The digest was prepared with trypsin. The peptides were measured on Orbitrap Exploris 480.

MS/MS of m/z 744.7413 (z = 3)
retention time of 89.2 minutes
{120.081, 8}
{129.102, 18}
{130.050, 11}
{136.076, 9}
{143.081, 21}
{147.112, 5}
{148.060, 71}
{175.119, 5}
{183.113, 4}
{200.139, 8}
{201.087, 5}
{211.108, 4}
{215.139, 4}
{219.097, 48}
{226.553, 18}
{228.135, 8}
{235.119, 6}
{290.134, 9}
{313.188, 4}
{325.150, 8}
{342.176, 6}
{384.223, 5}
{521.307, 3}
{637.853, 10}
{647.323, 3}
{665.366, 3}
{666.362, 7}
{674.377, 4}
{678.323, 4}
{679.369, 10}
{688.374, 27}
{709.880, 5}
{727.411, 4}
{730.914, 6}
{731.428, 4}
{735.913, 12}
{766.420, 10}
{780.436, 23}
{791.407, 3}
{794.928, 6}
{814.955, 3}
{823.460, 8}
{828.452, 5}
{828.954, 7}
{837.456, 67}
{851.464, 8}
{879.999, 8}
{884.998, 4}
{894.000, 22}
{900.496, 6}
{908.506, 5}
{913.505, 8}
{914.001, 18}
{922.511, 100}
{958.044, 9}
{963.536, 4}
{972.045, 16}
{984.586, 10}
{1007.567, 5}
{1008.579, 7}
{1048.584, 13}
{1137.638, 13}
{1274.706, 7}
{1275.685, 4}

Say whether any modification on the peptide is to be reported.
Modifications to report: none.

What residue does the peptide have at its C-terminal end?
It is glutamate (E).

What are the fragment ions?
- b18++, 922.511
- y1, 148.060
- b16++, 837.456
- y2, 219.097
- b13++, 688.374
- b15++, 780.436
- b17++, 894.000
- b2, 143.081
- b18-NH3++, 914.001
- b19++, 972.045
- b11, 1137.638
- b14-H2O++, 735.913
- y1-H2O, 130.050
- b13-H2O++, 679.369
- b12++, 637.853
- y3, 290.134
- internal NL, 228.135
- internal NL-CO, 200.139
- b18-H2O++, 913.505
- b12, 1274.706
- b16-H2O++ isotope, 828.954
- b5, 384.223
- y2-H2O, 201.087
- b16-H2O++, 828.452
- b20++, 1007.567
- b4, 313.188
- b17-H2O++, 884.998
- internal TI, 215.139
- b19-NH3++, 963.536

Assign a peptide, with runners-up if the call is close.
- AALGAIQNRLEHTIANLGVAAE	99%